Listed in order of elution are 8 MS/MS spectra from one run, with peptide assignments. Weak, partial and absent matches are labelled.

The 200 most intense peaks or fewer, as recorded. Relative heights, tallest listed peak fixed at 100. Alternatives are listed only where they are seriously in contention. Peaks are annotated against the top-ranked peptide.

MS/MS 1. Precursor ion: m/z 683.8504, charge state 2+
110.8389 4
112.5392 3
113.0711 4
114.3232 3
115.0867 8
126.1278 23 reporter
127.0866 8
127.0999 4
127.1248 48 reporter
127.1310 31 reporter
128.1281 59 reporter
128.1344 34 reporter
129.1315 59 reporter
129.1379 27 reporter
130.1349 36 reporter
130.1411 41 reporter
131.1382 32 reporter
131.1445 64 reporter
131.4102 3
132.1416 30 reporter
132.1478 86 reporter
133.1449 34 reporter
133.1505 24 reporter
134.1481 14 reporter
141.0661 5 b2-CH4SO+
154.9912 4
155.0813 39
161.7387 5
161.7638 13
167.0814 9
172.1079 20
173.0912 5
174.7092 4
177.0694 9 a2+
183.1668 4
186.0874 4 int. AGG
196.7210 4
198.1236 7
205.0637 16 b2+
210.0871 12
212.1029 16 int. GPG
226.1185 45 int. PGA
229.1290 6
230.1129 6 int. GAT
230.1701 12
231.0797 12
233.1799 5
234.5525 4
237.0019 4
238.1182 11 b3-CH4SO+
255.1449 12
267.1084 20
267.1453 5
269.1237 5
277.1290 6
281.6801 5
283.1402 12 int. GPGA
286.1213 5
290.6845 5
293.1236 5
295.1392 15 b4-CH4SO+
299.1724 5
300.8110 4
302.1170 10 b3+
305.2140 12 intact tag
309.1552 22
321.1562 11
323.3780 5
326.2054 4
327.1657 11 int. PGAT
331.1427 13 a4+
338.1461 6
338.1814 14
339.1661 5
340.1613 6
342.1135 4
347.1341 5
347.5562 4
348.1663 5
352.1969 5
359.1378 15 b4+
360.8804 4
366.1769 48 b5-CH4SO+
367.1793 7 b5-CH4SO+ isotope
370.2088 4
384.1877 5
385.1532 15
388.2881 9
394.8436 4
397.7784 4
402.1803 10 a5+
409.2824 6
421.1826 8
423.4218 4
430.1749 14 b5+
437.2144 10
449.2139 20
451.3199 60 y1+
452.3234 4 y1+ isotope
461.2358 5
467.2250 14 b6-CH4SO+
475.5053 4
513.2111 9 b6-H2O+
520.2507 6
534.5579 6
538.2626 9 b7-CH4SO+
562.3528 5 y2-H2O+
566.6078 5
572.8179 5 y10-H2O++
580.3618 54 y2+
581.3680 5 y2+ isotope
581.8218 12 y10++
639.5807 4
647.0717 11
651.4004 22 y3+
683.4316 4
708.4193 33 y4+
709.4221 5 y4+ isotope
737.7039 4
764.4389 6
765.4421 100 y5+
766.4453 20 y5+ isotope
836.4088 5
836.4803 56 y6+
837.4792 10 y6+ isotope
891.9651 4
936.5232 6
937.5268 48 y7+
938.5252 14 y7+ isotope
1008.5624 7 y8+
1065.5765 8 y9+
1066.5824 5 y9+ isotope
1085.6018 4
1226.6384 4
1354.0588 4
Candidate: M[Oxidation]GPGATAGGAEK[TMTpro]
Probability correct: 0.99
Next best: none found

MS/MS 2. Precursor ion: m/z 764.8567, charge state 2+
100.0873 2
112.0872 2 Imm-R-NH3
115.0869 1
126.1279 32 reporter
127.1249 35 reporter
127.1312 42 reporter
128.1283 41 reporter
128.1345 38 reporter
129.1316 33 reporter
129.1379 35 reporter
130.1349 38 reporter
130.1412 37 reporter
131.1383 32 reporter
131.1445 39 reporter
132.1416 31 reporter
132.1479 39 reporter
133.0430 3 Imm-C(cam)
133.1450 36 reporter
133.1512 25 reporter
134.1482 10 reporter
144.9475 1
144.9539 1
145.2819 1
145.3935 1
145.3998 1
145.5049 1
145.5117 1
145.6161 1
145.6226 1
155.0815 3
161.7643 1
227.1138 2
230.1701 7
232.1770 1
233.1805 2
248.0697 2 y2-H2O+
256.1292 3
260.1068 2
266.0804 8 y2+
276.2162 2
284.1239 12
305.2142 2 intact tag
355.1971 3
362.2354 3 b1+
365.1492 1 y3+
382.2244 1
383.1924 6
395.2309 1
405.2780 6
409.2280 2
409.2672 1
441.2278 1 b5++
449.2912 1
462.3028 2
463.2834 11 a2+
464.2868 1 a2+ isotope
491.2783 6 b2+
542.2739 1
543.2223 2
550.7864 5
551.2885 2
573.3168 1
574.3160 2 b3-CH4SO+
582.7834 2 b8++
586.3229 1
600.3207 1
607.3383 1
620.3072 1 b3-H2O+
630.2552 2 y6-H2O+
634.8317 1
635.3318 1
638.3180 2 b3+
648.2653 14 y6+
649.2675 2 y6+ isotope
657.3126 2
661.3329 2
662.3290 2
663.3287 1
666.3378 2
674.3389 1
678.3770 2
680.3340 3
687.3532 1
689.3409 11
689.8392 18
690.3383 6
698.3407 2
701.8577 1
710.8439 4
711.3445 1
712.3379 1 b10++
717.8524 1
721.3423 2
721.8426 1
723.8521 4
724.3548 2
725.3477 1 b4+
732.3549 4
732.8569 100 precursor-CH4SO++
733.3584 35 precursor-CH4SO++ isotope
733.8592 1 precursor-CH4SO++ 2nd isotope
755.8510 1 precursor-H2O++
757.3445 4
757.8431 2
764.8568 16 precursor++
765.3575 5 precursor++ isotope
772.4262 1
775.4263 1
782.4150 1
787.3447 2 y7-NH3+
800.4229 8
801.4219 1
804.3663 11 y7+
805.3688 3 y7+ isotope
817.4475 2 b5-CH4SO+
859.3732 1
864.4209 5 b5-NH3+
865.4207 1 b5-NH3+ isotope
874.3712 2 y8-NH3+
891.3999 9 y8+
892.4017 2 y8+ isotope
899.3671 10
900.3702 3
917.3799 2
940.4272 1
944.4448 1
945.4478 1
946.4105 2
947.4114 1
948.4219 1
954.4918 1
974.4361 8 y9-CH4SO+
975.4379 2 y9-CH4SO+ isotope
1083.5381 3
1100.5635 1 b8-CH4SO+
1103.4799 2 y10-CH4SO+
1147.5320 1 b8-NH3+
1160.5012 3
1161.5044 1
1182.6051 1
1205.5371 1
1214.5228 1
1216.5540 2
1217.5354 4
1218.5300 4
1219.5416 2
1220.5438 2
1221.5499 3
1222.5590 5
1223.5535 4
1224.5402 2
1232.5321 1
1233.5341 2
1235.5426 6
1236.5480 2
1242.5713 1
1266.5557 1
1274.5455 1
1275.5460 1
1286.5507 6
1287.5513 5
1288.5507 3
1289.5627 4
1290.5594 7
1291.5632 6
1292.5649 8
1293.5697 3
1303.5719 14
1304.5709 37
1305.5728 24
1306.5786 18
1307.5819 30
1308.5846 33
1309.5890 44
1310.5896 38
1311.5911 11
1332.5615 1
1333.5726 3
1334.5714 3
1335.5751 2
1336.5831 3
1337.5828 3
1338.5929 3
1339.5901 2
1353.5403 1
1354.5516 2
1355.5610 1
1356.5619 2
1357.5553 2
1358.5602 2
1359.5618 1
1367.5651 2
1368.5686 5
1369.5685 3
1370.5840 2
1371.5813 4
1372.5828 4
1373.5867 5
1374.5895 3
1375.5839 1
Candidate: [TMTpro]-GEM[Oxidation]SRPGEVC[Carbamidomethyl]S
Probability correct: 0.85
Next best: none found

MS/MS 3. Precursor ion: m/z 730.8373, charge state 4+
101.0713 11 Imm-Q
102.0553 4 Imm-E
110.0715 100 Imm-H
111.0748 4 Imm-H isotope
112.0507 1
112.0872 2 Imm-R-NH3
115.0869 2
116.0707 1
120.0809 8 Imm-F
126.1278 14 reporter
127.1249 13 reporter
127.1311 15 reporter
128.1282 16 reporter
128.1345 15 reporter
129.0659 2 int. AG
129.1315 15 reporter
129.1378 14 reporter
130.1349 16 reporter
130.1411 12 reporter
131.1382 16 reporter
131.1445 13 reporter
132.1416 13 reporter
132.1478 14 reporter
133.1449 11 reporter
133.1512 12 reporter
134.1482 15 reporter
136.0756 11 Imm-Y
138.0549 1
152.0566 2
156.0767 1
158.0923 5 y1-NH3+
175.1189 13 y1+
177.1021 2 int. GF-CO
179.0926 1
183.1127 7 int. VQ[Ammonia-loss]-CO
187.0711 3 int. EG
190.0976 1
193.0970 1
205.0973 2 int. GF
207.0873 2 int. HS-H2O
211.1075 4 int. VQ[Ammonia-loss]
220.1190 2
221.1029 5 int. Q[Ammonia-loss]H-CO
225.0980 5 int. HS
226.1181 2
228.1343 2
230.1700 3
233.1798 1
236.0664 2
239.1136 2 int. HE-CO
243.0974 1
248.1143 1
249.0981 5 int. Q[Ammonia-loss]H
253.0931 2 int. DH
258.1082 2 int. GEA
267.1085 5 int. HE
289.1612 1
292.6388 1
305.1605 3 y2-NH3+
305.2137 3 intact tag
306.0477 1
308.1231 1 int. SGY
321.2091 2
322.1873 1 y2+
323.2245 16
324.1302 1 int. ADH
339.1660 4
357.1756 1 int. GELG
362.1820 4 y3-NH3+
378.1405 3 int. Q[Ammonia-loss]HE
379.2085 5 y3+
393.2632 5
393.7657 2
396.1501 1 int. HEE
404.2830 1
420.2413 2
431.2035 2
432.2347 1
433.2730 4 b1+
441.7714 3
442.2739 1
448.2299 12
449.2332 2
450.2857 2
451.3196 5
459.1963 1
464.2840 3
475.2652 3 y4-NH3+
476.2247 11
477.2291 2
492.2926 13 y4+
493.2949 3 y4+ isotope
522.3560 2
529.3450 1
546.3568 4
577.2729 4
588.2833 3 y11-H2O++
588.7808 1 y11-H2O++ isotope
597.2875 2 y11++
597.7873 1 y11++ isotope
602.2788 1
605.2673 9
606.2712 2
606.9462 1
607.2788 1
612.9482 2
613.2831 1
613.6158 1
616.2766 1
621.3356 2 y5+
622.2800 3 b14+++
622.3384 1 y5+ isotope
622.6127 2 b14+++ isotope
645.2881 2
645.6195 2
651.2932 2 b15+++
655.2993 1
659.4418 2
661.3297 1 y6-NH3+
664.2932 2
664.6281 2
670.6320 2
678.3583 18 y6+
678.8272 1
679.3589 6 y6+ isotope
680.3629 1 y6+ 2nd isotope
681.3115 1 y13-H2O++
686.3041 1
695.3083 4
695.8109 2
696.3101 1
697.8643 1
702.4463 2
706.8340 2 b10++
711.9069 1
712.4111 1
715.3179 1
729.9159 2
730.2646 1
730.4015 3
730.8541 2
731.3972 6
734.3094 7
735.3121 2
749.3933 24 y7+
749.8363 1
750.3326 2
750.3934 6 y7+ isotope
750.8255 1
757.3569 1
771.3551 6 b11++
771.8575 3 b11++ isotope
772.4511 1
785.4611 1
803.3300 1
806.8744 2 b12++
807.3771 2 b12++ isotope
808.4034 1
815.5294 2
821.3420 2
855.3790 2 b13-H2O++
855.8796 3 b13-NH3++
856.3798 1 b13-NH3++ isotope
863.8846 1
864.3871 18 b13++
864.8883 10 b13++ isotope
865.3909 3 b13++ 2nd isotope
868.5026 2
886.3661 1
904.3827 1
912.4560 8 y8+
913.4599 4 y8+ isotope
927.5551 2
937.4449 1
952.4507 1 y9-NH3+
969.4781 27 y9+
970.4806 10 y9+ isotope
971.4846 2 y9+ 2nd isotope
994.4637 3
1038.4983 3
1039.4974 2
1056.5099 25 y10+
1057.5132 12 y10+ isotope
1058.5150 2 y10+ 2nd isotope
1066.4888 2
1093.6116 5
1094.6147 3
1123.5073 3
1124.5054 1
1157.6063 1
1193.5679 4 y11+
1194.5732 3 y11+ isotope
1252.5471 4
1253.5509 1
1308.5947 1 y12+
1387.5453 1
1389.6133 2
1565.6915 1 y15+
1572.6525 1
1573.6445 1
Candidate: [TMTpro]-QVQ[Ammonia-loss]HEESTEGEADHSGYAGELGFR
Probability correct: 0.60
Next best: none found

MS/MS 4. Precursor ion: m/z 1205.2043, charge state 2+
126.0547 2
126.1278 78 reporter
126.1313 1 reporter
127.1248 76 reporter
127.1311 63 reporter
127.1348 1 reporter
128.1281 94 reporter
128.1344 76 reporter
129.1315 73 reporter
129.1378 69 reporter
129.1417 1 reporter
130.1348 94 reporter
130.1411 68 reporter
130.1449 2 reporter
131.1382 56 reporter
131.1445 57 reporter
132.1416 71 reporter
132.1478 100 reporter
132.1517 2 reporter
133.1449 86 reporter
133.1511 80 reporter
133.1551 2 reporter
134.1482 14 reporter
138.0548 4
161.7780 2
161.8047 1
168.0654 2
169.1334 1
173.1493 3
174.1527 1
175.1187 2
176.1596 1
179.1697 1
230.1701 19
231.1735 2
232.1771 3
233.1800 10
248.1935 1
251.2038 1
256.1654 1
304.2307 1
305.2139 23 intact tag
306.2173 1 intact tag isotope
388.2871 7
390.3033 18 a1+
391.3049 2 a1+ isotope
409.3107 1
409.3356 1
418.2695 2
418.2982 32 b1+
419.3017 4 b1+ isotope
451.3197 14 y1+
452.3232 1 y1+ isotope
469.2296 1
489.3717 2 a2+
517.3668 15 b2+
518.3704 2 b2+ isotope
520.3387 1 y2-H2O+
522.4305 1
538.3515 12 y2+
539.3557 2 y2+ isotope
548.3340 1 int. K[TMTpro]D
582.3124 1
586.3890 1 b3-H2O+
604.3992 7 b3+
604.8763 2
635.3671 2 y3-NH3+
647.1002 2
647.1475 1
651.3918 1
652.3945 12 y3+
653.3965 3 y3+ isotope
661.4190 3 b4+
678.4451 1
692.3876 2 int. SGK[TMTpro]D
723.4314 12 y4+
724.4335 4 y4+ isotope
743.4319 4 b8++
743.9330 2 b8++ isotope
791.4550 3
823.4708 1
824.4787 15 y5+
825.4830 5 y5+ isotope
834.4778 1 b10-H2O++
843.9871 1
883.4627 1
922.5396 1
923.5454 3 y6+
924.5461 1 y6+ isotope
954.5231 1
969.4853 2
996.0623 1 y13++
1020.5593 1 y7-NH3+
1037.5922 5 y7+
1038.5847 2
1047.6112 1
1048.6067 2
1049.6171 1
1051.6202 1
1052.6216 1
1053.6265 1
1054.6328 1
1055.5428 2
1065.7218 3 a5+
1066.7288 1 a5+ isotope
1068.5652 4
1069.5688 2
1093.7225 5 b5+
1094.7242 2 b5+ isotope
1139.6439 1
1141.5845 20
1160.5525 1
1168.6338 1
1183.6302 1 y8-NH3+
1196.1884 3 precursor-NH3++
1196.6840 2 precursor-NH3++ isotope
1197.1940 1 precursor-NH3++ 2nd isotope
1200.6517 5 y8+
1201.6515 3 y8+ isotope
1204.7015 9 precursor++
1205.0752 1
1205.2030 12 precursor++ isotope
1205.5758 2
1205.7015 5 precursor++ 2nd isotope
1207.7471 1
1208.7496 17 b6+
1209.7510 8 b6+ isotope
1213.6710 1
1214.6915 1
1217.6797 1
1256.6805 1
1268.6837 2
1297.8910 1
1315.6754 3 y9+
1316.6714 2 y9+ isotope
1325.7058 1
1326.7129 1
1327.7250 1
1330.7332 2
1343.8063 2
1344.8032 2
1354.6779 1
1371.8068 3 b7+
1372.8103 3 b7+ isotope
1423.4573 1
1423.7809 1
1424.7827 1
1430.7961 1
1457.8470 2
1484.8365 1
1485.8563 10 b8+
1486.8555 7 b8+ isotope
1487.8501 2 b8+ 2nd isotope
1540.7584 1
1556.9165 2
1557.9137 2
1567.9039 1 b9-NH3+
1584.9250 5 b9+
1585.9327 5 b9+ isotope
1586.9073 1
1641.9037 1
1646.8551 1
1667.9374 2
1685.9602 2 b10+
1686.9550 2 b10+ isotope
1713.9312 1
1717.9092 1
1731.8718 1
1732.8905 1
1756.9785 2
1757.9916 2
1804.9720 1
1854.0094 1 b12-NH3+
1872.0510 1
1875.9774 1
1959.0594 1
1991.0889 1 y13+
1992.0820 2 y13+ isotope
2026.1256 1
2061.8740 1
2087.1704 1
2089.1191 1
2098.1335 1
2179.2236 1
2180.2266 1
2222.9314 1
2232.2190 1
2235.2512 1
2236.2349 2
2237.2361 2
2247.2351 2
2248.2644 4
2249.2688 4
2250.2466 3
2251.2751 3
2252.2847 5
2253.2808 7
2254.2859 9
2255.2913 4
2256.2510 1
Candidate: [TMTpro]-IVSGK[TMTpro]DYNVTANSK[TMTpro] at M+1
Probability correct: 0.99
Next best: none found

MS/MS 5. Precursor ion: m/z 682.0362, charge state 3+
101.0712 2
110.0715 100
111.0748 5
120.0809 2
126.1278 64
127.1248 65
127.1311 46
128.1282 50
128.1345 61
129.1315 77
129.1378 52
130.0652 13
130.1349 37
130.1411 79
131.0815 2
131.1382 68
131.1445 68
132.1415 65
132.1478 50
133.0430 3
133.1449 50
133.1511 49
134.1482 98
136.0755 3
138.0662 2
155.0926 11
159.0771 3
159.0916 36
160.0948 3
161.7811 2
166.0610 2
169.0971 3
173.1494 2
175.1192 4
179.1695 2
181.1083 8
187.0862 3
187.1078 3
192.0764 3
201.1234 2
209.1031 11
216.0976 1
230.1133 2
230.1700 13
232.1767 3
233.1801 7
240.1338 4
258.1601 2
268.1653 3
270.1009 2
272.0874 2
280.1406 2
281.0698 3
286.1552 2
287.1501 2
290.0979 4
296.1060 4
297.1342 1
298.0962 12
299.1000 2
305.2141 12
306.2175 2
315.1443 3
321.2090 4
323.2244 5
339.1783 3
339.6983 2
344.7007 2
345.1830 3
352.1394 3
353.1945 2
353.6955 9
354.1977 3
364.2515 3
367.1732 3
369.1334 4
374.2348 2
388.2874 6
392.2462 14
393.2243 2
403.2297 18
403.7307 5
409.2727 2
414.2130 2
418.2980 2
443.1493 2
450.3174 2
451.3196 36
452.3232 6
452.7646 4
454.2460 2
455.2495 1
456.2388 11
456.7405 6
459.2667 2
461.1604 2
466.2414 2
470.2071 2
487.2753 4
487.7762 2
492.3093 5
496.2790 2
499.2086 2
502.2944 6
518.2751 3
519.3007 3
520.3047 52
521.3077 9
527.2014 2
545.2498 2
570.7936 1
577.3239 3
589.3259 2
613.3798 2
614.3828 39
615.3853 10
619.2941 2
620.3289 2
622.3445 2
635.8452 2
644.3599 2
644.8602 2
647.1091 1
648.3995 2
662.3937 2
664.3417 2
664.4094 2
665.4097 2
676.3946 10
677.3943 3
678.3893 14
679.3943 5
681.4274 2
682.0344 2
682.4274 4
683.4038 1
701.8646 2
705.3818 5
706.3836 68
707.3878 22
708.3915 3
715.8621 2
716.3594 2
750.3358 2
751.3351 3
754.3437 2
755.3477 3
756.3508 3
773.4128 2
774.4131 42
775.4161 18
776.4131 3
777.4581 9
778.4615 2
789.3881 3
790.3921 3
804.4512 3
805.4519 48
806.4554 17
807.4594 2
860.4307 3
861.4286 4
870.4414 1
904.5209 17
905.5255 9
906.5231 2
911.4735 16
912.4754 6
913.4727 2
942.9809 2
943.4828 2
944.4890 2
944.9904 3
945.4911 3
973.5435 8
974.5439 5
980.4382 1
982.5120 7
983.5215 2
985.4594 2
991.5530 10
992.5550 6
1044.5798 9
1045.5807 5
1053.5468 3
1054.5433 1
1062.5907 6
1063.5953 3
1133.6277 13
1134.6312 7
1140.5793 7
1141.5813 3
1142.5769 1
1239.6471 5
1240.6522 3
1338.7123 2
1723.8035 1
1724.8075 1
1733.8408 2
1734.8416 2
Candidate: not identified

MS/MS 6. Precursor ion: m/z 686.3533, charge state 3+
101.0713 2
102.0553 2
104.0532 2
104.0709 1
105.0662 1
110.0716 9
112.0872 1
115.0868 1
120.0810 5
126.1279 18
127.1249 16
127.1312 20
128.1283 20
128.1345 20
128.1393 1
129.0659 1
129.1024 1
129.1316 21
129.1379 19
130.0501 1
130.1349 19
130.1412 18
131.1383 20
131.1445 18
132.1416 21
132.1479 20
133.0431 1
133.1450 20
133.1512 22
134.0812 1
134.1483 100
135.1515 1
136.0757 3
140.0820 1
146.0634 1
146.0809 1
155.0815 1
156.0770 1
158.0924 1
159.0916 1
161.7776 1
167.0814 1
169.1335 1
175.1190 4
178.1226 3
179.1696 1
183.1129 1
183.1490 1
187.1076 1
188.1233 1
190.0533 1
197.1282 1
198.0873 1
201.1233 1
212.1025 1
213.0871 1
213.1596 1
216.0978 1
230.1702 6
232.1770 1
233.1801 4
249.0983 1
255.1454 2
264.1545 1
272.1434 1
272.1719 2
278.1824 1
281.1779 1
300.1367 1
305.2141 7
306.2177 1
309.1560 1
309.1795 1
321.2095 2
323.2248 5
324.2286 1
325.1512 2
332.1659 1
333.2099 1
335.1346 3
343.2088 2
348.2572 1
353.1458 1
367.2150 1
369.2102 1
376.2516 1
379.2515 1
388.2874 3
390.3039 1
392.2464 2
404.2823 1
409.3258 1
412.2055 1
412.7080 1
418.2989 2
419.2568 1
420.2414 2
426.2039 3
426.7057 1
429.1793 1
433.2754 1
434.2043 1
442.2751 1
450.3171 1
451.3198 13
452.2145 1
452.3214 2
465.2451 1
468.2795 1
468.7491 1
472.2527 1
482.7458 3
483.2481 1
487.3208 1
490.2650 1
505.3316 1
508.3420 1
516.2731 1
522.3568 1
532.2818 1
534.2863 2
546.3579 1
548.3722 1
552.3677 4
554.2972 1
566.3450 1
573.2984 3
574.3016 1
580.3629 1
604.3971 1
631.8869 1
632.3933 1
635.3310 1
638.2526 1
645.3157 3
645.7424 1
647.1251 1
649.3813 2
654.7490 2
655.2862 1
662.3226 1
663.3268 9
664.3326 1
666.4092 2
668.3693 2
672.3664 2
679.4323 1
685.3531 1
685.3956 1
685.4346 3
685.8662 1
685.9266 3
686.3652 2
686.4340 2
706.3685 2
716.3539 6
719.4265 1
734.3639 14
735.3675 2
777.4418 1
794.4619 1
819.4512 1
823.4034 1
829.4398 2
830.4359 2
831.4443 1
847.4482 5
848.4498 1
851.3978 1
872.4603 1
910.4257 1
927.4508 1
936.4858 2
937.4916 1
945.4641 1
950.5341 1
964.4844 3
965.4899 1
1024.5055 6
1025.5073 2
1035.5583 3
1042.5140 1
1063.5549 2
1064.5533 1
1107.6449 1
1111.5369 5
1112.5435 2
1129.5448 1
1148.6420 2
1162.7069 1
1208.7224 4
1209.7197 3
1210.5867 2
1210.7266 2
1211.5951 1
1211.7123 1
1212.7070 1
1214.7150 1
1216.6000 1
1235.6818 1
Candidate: not identified

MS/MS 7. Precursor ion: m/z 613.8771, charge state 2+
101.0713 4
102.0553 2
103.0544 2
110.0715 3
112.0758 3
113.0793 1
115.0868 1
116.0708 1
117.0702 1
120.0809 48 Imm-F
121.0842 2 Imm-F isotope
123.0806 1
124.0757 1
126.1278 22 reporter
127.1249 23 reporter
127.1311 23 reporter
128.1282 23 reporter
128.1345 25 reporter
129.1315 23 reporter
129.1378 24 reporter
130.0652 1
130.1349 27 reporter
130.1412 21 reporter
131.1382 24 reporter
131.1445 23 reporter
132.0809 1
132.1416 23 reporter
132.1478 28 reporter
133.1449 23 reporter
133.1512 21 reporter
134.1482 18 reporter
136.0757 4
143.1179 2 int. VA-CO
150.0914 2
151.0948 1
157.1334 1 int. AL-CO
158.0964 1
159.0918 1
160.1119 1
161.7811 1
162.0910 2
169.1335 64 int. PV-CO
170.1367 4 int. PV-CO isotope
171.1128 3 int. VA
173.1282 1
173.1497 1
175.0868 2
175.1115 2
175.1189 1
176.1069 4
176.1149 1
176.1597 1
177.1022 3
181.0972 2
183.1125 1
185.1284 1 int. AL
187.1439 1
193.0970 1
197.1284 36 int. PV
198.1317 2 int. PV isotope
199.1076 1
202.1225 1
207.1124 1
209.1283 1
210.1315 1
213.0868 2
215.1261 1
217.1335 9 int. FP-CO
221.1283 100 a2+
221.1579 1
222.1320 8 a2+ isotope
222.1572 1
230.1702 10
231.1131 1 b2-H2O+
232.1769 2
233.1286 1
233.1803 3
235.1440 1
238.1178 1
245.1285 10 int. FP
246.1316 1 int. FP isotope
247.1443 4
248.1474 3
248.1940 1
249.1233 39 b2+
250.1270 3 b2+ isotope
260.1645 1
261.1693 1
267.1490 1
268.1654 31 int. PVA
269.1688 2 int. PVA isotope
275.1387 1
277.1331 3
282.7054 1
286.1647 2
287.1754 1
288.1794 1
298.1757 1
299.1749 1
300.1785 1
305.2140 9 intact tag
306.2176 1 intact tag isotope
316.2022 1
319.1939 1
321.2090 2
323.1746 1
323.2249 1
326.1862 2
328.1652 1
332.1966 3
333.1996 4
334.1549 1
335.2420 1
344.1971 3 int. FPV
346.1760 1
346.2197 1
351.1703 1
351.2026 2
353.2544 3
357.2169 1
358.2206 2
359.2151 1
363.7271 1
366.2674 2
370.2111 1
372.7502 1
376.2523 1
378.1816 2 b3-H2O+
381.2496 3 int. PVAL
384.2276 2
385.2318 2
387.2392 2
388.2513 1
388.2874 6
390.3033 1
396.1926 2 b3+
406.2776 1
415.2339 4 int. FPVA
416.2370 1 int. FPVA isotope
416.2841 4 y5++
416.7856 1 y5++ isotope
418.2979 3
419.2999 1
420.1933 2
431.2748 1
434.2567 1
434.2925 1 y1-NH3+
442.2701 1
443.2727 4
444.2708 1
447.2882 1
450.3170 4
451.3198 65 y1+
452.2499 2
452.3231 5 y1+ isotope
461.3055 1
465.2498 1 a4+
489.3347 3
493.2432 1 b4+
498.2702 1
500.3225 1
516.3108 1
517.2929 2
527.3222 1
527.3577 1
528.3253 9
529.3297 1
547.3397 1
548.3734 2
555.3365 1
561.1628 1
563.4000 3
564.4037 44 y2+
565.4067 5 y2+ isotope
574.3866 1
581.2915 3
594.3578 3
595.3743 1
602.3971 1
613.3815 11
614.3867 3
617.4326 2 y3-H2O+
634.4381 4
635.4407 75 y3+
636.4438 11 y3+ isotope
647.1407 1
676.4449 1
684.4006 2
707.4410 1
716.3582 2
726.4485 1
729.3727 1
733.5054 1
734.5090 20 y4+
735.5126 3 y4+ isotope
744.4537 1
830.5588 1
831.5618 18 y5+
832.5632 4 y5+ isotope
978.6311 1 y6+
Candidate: TFFPVALK[TMTpro]
Probability correct: 0.99
Next best: none found

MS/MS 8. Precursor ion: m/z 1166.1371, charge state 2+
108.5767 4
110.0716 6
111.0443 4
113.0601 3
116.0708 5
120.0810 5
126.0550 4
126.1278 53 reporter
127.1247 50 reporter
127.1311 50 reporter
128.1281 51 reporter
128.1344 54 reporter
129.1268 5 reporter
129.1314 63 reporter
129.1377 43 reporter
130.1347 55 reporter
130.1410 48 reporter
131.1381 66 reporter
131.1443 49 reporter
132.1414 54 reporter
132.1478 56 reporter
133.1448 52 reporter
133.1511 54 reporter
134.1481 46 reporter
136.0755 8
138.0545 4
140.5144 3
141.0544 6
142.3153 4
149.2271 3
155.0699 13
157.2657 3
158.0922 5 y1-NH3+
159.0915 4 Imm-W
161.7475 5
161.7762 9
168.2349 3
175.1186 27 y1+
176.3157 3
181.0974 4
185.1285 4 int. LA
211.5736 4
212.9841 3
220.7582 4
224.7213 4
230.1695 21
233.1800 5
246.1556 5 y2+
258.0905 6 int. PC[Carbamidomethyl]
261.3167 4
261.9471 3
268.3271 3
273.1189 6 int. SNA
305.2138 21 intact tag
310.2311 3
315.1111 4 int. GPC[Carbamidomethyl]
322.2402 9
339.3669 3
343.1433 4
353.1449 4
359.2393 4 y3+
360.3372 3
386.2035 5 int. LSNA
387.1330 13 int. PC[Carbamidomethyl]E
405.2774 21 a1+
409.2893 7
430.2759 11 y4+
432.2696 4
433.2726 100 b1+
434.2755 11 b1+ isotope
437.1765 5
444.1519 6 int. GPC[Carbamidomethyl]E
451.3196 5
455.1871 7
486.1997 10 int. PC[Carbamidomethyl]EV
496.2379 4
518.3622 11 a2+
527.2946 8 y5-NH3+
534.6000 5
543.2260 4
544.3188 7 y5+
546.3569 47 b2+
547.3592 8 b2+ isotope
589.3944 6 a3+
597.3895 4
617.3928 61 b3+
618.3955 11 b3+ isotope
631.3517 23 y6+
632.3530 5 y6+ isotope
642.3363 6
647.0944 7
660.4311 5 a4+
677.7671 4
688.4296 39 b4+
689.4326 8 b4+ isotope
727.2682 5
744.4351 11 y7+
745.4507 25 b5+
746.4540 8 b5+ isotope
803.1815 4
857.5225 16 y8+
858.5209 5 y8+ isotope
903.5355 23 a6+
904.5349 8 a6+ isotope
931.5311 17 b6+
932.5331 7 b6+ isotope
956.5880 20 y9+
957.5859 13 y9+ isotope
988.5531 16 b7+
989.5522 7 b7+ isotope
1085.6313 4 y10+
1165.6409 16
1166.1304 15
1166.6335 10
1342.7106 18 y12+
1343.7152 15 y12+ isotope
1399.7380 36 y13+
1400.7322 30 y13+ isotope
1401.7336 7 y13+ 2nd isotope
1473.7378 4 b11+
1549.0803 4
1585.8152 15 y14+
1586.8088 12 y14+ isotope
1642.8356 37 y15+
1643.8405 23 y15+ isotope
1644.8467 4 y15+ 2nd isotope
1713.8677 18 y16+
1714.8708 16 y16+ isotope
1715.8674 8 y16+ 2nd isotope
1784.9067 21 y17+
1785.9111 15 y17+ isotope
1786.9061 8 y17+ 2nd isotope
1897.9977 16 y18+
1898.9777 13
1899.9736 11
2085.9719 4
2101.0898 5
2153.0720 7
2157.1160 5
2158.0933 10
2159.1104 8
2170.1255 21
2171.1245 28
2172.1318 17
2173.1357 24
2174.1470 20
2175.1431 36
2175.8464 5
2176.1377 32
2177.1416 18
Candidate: [TMTpro]-QLAAGWGPC[Carbamidomethyl]EVLLSNALAR at M+1
Probability correct: 0.99
Next best: none found

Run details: The sample was taken from Homo sapiens. The sample: strain: PC3; fraction: 17. Protease used: trypsin. Which instrument and fragmentation? Q Exactive and HCD.